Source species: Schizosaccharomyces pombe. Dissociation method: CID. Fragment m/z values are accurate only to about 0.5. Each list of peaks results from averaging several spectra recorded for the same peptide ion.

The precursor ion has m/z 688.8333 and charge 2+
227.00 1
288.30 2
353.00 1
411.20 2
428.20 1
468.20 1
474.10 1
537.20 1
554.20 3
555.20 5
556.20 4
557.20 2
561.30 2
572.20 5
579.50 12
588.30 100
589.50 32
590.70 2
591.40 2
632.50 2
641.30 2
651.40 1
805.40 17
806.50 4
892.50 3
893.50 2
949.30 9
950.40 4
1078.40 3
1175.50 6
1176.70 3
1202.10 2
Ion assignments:
588.30 y10^2
805.40 y6
579.50 y10-18^2
949.30 y8
1175.50 y10
572.20 b6
555.20 b6-17
806.50 y6 iso1
950.40 y8 iso1
1078.40 y9
554.20 b6-18
892.50 y7
1176.70 y10 iso1
411.20 b4-17
893.50 y7 iso1
561.30 y4
Proposed peptides:
  SNPEGSPFSWLR (prob. 99%)
Mods: none | Elemental formula: C62H89N17O19 | Bonds covered: 6 of 11 | Source protein: Chromatin-remodeling ATPase INO80 (ino80, O14148) | Taxon: Schizosaccharomyces pombe | Order not shown by the fragments: S1-N2, P7-F8, S9-R12